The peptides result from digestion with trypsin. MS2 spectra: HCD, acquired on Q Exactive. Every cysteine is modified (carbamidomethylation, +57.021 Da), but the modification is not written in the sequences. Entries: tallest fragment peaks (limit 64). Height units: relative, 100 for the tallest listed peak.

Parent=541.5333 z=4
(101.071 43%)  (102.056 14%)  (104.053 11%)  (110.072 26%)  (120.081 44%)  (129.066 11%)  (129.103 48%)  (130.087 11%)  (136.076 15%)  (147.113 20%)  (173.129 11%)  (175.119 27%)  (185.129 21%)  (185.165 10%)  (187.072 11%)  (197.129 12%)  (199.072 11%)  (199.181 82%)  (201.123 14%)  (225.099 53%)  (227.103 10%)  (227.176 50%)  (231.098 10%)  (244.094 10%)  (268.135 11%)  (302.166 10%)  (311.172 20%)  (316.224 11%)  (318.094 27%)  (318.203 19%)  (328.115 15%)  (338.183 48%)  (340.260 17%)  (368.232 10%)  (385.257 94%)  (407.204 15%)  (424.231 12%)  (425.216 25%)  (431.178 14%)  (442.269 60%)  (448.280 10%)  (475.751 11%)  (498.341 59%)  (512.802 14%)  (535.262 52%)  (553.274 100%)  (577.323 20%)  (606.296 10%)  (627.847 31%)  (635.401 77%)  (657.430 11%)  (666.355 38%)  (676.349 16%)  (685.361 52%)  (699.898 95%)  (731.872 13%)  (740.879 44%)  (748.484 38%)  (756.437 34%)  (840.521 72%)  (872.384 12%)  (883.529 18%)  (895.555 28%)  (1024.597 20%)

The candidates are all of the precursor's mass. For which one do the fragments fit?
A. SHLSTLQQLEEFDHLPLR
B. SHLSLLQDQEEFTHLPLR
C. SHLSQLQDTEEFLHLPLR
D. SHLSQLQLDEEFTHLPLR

(C)

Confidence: very high, 99%
Fragment ions: 101.071 imm Q, 102.056 imm E, 110.072 imm H, 120.081 imm F, 173.129 int LS-CO, 175.119 y1, 201.123 int LS, 225.099 b2, 231.098 int TE, 244.094 int QD, 268.135 b5-H2O^2+, 318.203 y5^2+, 338.183 b3, 368.232 y3-NH3, 385.257 y3, 407.204 b4-H2O, 425.216 b4, 442.269 int LSQL, 448.280 y7^2+, 498.341 y4, 512.802 y8^2+, 535.262 b5-H2O, 553.274 b5, 577.323 y9^2+, 627.847 y10^2+, 635.401 y5, 666.355 b6, 676.349 y11-H2O^2+, 685.361 y11^2+, 740.879 y12-NH3^2+, 748.484 y6, 895.555 y7, 1024.597 y8